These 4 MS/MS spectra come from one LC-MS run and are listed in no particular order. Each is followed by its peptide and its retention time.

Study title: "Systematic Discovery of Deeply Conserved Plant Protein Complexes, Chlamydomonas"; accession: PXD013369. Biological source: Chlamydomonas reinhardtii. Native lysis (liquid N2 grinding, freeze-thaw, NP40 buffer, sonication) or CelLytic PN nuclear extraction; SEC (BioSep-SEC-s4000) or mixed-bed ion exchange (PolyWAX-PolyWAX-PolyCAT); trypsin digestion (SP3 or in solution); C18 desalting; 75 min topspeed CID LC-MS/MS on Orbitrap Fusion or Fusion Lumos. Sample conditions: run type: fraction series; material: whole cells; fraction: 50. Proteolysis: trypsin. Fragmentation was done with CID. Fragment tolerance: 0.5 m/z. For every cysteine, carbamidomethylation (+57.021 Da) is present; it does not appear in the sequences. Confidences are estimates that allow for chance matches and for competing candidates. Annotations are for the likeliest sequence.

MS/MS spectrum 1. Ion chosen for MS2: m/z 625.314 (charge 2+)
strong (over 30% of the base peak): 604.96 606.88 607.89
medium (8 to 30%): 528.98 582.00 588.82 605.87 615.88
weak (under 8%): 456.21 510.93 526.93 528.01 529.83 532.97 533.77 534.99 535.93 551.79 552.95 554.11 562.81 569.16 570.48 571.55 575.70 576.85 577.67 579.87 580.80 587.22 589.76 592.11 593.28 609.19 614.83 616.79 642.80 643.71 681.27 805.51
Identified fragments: 456.21 is y4, 569.16 is y5, 582.00 is b5, 681.27 is b6, 615.88 is parent-H2O++
Best candidate: GQCVHVLSGHR (0.98)
tR = 14.4 min

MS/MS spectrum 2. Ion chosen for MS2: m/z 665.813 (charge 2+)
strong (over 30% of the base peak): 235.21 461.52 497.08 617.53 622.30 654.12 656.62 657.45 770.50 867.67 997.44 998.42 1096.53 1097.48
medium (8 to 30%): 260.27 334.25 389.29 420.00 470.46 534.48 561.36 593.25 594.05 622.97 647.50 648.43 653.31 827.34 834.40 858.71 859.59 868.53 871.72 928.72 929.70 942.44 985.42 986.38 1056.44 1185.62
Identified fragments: 389.29 is y4, 561.36 is y6, 834.40 is y8, 997.44 is y9, 1096.53 is y10, 617.53 is y11++, 235.21 is b2, 334.25 is b3, 770.50 is b6, 827.34 is b7, 942.44 is b8, 656.62 is parent-H2O++, 998.42 is y9 13C, 1097.48 is y10 13C
Best candidate: PHVYCIGDANGK (0.99)
tR = 29.0 min

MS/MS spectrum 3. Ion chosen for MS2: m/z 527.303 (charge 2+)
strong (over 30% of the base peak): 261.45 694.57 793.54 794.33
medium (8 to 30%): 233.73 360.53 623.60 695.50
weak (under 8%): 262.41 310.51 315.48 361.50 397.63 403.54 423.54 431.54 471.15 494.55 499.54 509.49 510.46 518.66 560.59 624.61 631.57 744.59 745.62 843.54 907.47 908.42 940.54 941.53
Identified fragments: 310.51 is y2, 423.54 is y3, 494.55 is y4, 623.60 is y5, 694.57 is y6, 793.54 is y7, 397.63 is y7++, 471.15 is y8++, 261.45 is b2, 360.53 is b3, 431.54 is b4, 631.57 is b6, 744.59 is b7, 361.50 is b3 13C, 624.61 is y5 13C, 695.50 is y6 13C, 745.62 is b7 13C
Best candidate: LFVAEAIYK (0.99)
tR = 52.8 min

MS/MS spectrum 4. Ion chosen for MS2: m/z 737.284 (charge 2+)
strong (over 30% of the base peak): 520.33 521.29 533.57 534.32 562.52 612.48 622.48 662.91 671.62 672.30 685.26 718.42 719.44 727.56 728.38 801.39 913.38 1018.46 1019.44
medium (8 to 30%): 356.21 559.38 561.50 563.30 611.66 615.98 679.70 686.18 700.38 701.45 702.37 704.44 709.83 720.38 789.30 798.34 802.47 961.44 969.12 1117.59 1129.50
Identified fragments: 685.26 is y6, 798.34 is y7, 913.38 is y8, 1129.50 is y10, 679.70 is y13++, 789.30 is b8, 961.44 is b10, 686.18 is y6 13C
Best candidate: DGGDSEDLGDHDEL (0.99)
tR = 36.3 min